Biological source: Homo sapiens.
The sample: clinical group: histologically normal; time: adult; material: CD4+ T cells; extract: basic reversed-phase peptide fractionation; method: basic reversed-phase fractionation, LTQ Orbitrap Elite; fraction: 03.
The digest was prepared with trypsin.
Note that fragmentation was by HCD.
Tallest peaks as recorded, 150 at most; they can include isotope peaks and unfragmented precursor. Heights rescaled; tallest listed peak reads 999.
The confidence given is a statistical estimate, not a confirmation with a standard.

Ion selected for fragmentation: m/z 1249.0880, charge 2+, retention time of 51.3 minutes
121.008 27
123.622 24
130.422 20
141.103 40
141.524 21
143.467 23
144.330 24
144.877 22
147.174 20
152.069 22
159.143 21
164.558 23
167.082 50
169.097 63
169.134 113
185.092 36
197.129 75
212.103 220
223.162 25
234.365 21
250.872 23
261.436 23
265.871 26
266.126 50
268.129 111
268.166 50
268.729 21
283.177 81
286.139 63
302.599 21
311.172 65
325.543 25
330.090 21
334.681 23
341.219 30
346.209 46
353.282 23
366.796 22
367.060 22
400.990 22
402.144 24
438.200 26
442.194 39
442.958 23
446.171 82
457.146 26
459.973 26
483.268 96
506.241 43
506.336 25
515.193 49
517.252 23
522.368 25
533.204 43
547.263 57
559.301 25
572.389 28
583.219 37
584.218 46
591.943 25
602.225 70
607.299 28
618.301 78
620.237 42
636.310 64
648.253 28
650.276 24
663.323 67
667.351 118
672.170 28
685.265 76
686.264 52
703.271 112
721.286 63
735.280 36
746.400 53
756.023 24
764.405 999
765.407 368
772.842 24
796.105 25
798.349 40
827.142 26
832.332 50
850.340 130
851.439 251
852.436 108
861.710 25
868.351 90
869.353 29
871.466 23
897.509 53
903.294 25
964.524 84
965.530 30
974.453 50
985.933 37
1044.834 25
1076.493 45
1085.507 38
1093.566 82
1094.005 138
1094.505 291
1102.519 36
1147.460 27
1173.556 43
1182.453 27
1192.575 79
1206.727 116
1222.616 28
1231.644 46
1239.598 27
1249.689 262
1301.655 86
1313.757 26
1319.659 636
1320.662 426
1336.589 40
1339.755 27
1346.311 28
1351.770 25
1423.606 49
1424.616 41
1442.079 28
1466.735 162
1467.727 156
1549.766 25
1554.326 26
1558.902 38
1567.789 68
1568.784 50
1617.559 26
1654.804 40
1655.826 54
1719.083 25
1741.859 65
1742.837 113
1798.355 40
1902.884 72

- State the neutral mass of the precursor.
  2496.161 Da, calculated as (m/z − 1.00728) × 2.

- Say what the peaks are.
  y3 = 346.209 | y4 = 483.268 | y6 = 667.351 | y7 = 764.405 | y8 = 851.439 | y9 = 964.524 | y10 = 1093.566 | y11 = 1222.616 | y12 = 1319.659 | y13 = 1466.735 | y14 = 1567.789 | y15 = 1654.804 | y16 = 1741.859 | y20^2+ = 1094.005 | b2 = 212.103 | b3 = 311.172 | b20^2+ = 1076.493 | y7-H2O = 746.400 | y12-H2O = 1301.655 | y14-H2O = 1549.766 | a3 = 283.177 | internal-PS-H2O = 167.082 | internal-PV-CO = 169.134 | internal-PS = 185.092 | internal-PV = 197.129 | internal-HQ = 266.126 | internal-PST-H2O = 268.129 | internal-PST = 286.139 | internal-PSTC(+57.02) = 446.171 | internal-PSTC(+57.02)S = 533.204 | internal-PPSHQ = 547.263 | internal-PPSHQA = 618.301 | internal-PSTC(+57.02)SS = 620.237 | y7 13C = 765.407 | y8 13C = 852.436 | y9 13C = 965.530 | y20^2+ 13C = 1094.505 | y12 13C = 1320.662 | y13 13C = 1467.727 | y14 13C = 1568.784

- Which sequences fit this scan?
  (+43.01)-APVPSTC(+57.02)SSTFPEELSPPSHQAK
Probability correct: 0.99